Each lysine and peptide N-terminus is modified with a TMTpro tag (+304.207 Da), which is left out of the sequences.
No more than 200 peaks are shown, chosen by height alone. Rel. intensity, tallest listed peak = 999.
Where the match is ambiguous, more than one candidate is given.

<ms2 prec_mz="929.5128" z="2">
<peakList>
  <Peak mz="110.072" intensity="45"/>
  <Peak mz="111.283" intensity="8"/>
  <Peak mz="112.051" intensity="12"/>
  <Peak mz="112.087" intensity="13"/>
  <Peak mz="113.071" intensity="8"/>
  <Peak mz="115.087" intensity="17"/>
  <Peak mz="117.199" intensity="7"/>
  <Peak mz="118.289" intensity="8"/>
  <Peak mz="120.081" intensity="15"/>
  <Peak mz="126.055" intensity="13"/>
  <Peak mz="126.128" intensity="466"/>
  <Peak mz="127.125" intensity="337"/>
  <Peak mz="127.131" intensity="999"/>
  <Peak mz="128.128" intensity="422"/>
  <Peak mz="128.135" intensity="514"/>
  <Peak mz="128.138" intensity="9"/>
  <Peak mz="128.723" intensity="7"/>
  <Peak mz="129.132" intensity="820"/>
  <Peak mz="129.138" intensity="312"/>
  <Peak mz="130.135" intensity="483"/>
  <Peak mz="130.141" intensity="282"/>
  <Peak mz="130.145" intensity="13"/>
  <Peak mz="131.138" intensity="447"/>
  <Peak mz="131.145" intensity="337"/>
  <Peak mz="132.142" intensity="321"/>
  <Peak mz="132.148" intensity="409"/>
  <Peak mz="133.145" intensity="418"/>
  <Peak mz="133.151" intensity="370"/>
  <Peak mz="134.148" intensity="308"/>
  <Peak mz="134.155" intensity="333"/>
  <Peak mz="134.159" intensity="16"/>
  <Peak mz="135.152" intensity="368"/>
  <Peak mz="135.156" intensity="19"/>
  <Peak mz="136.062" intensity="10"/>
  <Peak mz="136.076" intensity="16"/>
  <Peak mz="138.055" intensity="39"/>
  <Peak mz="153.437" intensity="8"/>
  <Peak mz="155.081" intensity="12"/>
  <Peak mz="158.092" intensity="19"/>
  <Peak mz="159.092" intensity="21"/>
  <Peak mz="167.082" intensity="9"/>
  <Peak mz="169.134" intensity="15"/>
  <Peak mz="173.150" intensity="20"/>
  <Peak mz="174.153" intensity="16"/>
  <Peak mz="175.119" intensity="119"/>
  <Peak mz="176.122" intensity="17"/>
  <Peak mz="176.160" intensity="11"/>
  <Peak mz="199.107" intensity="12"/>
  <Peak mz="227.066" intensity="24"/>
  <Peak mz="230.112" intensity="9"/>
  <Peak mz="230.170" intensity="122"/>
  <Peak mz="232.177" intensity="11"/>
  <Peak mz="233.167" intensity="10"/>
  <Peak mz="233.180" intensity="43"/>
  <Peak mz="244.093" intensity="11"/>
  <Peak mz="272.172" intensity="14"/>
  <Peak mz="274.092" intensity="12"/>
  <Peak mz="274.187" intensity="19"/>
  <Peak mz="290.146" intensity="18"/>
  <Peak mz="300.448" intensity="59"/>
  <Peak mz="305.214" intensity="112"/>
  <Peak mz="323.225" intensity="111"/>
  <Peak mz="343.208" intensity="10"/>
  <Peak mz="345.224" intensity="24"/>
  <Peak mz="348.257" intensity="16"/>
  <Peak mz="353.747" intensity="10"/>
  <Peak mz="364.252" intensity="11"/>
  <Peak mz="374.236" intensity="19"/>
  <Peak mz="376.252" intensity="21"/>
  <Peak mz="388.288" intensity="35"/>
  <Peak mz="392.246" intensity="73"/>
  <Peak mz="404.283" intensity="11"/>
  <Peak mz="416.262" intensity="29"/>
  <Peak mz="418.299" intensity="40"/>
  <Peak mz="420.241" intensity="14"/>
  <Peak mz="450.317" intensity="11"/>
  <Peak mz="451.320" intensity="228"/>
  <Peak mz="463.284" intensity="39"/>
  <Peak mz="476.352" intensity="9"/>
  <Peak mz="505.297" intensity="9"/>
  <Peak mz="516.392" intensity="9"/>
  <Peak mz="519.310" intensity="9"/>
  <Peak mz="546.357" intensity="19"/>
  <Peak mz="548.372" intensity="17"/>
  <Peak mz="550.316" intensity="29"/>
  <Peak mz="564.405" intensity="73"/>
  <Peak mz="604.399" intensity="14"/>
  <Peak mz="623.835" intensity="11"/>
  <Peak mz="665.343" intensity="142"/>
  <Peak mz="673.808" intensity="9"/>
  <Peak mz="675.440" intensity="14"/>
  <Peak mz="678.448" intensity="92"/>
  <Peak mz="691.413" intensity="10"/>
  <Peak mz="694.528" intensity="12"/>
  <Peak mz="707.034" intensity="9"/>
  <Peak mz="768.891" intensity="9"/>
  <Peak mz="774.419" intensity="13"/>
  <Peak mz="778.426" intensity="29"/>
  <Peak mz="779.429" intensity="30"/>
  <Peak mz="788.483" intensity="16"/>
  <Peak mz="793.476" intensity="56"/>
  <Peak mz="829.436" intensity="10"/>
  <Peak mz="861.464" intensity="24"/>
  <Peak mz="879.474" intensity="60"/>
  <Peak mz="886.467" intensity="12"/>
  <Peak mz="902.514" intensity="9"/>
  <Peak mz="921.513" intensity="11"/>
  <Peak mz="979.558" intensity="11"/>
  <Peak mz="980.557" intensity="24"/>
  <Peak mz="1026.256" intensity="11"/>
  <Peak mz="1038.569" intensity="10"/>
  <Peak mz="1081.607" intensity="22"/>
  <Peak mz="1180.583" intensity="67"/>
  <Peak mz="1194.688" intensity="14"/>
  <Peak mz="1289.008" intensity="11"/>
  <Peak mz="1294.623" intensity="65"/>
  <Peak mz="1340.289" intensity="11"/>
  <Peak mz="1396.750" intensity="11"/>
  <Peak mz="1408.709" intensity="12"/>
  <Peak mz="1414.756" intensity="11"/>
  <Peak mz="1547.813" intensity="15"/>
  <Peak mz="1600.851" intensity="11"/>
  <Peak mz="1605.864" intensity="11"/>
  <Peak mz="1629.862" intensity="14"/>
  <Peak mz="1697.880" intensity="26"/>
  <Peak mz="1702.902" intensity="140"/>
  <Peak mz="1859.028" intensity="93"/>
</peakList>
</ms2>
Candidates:
1) SASDLTWDNLK: 0.99
Modifications: only the fixed ones
Formula: C70[13C]14H134N16[15N]4O26
Calculated mass: 1857.0129 Da
Bonds covered: 10 of 10
Measured neutral mass: 1857.011 Da
Residues whose order the peaks leave open: none
Annotation: 451.32 is y1 | 564.41 is y2 | 678.45 is y3 | 793.48 is y4 | 979.56 is y5 | 392.25 is b1 | 463.28 is b2 | 550.32 is b3 | 665.34 is b4 | 778.43 is b5 | 879.47 is b6 | 1180.58 is b8 | 1294.62 is b9 | 861.46 is b6-H2O | 364.25 is a1 | 159.09 is W immonium | 305.21 is intact tag | 126.13 is tag reporter | 127.13 is tag reporter | 127.13 is tag reporter | 128.13 is tag reporter | 128.14 is tag reporter | 128.14 is tag reporter | 129.13 is tag reporter | 129.14 is tag reporter | 130.14 is tag reporter | 130.14 is tag reporter | 130.15 is tag reporter | 131.14 is tag reporter | 131.15 is tag reporter | 132.14 is tag reporter | 132.15 is tag reporter | 133.15 is tag reporter | 133.15 is tag reporter | 134.15 is tag reporter | 134.16 is tag reporter | 134.16 is tag reporter | 135.15 is tag reporter | 135.16 is tag reporter

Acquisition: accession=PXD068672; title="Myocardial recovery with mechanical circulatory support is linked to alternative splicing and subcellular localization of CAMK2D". The sample material stems from Homo sapiens. SP3 digestion with Lys-C/trypsin, serial TiO2 then Fe-NTA phosphopeptide enrichment, TMTpro labelling, high-pH reversed-phase fractionation into 12 fractions, nanoLC C18 on Q Exactive HF-X, MS2 by HCD. Sample conditions: material: left ventricular myocardium. Proteins were cut into peptides with trypsin. MS instrument: Q Exactive HF-X. Peaks come from MaxQuant's processed lists, in which most multiply charged fragments are given as 1+.